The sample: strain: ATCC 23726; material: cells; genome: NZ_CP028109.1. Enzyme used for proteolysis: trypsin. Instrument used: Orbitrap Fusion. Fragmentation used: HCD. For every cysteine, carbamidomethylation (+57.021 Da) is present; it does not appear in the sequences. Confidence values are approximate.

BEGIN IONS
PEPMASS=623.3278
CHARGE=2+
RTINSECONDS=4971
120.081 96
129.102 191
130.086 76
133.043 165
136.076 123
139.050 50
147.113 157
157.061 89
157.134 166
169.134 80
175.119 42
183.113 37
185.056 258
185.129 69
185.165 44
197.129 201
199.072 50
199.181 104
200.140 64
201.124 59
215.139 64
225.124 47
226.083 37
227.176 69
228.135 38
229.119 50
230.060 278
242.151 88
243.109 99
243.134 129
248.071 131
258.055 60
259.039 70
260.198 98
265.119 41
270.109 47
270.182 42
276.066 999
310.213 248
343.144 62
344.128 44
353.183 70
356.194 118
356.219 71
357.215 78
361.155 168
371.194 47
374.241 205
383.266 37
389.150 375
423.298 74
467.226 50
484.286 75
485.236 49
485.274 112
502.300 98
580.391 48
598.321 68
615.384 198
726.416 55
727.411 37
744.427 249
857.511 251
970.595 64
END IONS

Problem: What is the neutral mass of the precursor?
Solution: 1244.641 Da; that is (m/z − 1.00728) times 2.

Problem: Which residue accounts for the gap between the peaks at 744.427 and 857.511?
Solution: They sit 113.084 apart, and that matches leucine or isoleucine (L/I) (residue mass 113.084).

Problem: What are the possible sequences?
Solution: CDIIELQNLK
Est. probability: 0.99

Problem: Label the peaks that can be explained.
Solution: 129.102 -> y1-H2O, 130.086 -> y1-NH3, 133.043 -> a1, 147.113 -> y1, 199.181 -> int. II-CO, 200.140 -> int. NL-CO, 201.124 -> int. DI-CO, 215.139 -> int. IE-CO, 225.124 -> int. IE-H2O, 227.176 -> int. II, 228.135 -> int. NL, 229.119 -> int. DI, 242.151 -> int. LQ, 243.109 -> int. QN, 243.134 -> int. IE, 248.071 -> a2, 258.055 -> b2-H2O, 260.198 -> y2, 276.066 -> b2, 353.183 -> int. ELQ-H2O, 356.194 -> int. LQN, 356.219 -> int. IIE, 357.215 -> y3-NH3, 361.155 -> a3, 371.194 -> int. ELQ, 374.241 -> y3, 389.150 -> b3, 484.286 -> y4-H2O, 485.236 -> int. ELQN, 485.274 -> y4-NH3, 502.300 -> y4, 615.384 -> y5, 726.416 -> y6-H2O, 744.427 -> y6, 857.511 -> y7, 970.595 -> y8

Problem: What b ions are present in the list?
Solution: b2 and b3.

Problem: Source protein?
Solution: Pyridoxal phosphate homeostasis protein (HMPREF0397_0206, D5RAH1), residues 141 to 150.

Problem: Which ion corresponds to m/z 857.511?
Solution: The peak at m/z 857.511 is y7: the last 7 residues (IELQNLK), charge 1+.